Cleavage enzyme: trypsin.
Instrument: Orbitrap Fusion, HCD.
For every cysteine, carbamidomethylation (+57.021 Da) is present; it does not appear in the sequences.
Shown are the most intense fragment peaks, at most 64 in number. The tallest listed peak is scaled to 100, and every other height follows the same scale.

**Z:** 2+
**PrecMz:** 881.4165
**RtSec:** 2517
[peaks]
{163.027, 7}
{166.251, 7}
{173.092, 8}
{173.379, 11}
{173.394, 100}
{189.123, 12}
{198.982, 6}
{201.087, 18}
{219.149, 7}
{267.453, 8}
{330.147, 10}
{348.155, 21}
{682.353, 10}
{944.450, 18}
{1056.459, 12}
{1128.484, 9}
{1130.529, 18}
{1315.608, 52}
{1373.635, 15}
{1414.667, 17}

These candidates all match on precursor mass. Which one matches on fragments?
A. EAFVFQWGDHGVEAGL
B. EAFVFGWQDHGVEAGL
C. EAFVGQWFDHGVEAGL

EAFVGQWFDHGVEAGL, candidate C.

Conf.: confident
Peak assignments:
173.09 → a2
189.12 → y2
201.09 → b2
330.15 → b3-H2O
348.16 → b3
682.35 → y7
944.45 → y9
1130.53 → y10
1315.61 → y12
1373.64 → b12
1414.67 → y13